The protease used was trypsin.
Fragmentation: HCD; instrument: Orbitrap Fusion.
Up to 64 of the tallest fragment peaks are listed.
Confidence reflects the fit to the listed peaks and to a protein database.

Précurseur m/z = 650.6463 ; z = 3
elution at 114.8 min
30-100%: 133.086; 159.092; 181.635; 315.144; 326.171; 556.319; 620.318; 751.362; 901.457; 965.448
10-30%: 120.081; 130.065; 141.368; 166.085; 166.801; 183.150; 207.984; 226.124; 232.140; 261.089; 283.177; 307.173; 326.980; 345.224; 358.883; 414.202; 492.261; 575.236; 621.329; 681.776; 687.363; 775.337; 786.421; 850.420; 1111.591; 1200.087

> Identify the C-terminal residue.
Arginine (R)

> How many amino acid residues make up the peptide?
It has 17 residues.

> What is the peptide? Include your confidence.
GAWMELSPLDVMQM(ox)LGR (confident, 99%)

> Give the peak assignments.
imm. W 159.092 | y6 751.362 | y5 620.318 | y8 965.448 | y5-CH4SO 556.319 | y8-CH4SO 901.457 | internal PLD 326.171 | b3 315.144 | y4 492.261 | y3 345.224 | y6-CH4SO 687.363 | y2 232.140 | internal ME 261.089 | y7 850.420 | y10-CH4SO 1111.591 | b7 775.337 | b5 575.236

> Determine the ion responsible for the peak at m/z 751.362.
The m/z 751.362 peak is y6, meaning the last 6 residues (MQMLGR), charge 1+.

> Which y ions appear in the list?
y2, y3, y4, y5, y6, y7 and y8.

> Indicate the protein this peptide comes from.
DExH-box ATP-dependent RNA helicase DExH12 (BRR2A, Q9SYP1), residues 863 to 879 (shared; other genes: 3).

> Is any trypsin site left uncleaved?
Missed cleavages: none.